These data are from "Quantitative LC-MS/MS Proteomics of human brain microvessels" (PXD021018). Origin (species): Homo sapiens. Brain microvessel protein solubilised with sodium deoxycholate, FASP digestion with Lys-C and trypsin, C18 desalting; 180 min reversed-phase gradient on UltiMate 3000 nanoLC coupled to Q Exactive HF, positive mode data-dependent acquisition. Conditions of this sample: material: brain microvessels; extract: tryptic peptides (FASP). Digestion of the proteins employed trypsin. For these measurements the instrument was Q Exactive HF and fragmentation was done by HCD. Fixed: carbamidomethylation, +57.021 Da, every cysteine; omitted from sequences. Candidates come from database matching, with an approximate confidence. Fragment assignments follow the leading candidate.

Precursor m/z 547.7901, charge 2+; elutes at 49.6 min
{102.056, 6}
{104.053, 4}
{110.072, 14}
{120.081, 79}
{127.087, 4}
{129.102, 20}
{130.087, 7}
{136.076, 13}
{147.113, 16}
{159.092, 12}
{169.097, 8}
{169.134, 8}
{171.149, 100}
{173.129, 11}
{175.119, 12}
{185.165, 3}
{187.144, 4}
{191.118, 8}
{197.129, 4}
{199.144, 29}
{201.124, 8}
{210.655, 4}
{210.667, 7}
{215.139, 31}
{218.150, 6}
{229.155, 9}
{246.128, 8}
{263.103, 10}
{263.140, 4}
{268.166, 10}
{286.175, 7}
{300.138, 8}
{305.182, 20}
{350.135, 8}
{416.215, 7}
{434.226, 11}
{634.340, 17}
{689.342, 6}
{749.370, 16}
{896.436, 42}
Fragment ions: 147.113 (y1 +K); 218.150 (y2 +A); 305.182 (y3 +S); 434.226 (y4 +E); 634.340 (y6 +SI); 749.370 (y7 +D); 896.436 (y8 +F); 199.144 (b2 +VV); 129.102 (y1-H2O); 130.087 (y1-NH3); 201.124 (y2-NH3); 416.215 (y4-H2O); 171.149 (a2); 263.103 (internal-FD); 350.135 (internal-FDS); 102.056 (imm. E); 120.081 (imm. F)
Candidates:
1. VVFDSIESAK: near certain
Chemical formula: C49H79N11O17 | Monoisotopic mass: 1093.5655 Da | Error: +0.1 ppm | Matched intensity: 67% | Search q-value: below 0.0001 | From protein: Lupus La protein (SSB, P05455) | Location: 156-165 | Taxon: Homo sapiens | Measured neutral mass: 1093.566 Da | Order not shown by the fragments: S5-I6